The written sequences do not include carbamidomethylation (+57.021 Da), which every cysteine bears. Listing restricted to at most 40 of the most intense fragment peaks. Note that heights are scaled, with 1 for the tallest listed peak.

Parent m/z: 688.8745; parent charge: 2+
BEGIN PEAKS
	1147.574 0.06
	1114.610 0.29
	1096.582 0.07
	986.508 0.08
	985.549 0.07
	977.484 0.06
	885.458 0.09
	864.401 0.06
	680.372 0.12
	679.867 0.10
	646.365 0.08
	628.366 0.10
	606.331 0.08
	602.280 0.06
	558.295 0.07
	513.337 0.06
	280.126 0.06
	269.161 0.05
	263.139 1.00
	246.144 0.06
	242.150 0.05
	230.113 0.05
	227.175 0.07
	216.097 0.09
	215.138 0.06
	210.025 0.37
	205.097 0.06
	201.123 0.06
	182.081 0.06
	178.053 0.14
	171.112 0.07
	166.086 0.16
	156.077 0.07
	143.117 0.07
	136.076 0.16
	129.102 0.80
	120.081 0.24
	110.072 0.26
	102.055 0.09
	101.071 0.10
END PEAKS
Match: KTGLIDKTQEPF (99%)
Modified residues: none
Elemental formula: C62H101N15O20
Theoretical neutral mass: 1375.7347 Da
Bond coverage: 6 of 11
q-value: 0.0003
Protein match: mRNA-capping enzyme (RNGTT, O60942)
Residues: 397-408
Taxon: Homo sapiens
Observed mass: 1375.734 Da
Residues whose order the peaks leave open: K1-L4, K7-Q9
What each peak is: 263.139 is y2 | 1114.610 is b10 | 120.081 is imm(F) | 166.086 is y1 | 680.372 is precursor-NH3^2 | 679.867 is precursor-H2O^2 | 101.071 is imm(Q) | 628.366 is b6 | 102.055 is imm(E) | 606.331 is b11^2 | 1096.582 is b10-H2O | 227.175 is internal LI | 985.549 is b9 | 171.112 is internal GL | 143.117 is internal GL-CO | 977.484 is y8 | 513.337 is b5 | 864.401 is y7 | 230.113 is internal TQ | 269.161 is b3-H2O

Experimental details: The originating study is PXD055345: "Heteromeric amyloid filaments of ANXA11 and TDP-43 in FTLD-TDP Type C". Sample species: Homo sapiens. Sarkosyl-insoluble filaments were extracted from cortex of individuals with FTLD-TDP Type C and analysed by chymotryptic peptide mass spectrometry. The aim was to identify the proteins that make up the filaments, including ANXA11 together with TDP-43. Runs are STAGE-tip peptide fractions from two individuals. Conditions of this sample: material: prefrontal cortex, sarkosyl-insoluble filament extract; clinical group: FTLD-TDP type C; extract: sarkosyl-insoluble, chymotrypsin digest; fraction: 2. Enzyme used for proteolysis: chymotrypsin. The fragmentation method was HCD, and the measurements were made on Q Exactive Plus.